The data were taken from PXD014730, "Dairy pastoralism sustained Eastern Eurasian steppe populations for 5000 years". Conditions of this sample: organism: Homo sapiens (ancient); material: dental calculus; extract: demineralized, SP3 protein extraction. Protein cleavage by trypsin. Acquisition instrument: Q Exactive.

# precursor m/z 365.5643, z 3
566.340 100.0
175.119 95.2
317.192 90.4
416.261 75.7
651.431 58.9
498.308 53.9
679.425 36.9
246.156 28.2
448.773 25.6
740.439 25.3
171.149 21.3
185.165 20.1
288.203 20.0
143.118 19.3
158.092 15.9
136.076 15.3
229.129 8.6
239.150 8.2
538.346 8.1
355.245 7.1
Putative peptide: VVRPGGIVAAR, 0.99
Modified residues: none | Theoretical neutral mass: 1093.6720 Da | Precursor mass error: -0.9 ppm | Order not shown by the fragments: P4-G6
Ions assigned: b6 566.340, y1 175.119, y3 317.192, y4 416.261, a7 651.431, y10²⁺ 498.308, b7 679.425, y2 246.156, y9²⁺ 448.773, y8 740.439, a2 171.149, y1-NH3 158.092, y2-NH3 229.129, a6 538.346, b3 355.245